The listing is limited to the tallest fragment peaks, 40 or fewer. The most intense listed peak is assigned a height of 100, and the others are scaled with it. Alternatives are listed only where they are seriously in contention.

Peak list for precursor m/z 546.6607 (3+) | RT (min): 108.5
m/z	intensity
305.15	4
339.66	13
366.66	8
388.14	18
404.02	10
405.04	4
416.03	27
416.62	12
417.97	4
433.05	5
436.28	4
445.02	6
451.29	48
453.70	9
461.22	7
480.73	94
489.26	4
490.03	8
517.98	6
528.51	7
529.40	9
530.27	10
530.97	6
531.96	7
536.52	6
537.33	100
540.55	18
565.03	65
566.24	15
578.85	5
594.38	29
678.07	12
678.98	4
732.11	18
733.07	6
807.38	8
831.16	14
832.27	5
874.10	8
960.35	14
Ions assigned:
mz,ion
451.29,y1 +K(+304.21)
565.03,y2 +N
678.07,y3 +L
339.66,y3^2+
807.38,y4 +E
404.02,y4^2+
453.70,y5^2+ +V
732.11,b4
366.66,b4^2+
831.16,b5 +V
416.03,b5^2+
960.35,b6 +E
480.73,b6^2+
537.33,b7^2+ +L
594.38,b8^2+ +N
433.05,y1-18
530.97,b2-17
540.55,p-18^3+
678.98,y3 M+1
733.07,b4 M+1
832.27,b5 M+1
Proposed peptides:
1. (+304.21)-DQALVELNK(+304.21) (confidence 99%)
Modified residues: a TMTpro tag on the N-terminus and a TMTpro tag on K9 | Chemical formula: C60[13C]14H126N14[15N]4O22 | Calculated monoisotopic mass: 1636.9645 Da | Precursor mass error: -2.6 ppm | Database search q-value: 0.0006 | Neutral mass: 1636.960 Da | Residues whose order the peaks leave open: D1-L4

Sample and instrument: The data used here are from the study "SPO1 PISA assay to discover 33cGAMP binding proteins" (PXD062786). Taxonomy: Bacillus phage SPO1. Sample details: material: phage-infected cell lysate; extract: soluble protein after heat treatment (PISA); multiplexed conditions: buffer control, 3′3′-cGAMP 200 µM, 3′3′-cGG 200 µM; heat gradient 48–58 °C. The digesting enzyme was trypsin. MS/MS on Orbitrap Eclipse, fragmentation by CID. Low-resolution MS/MS; allow 0.5 m/z on fragment masses.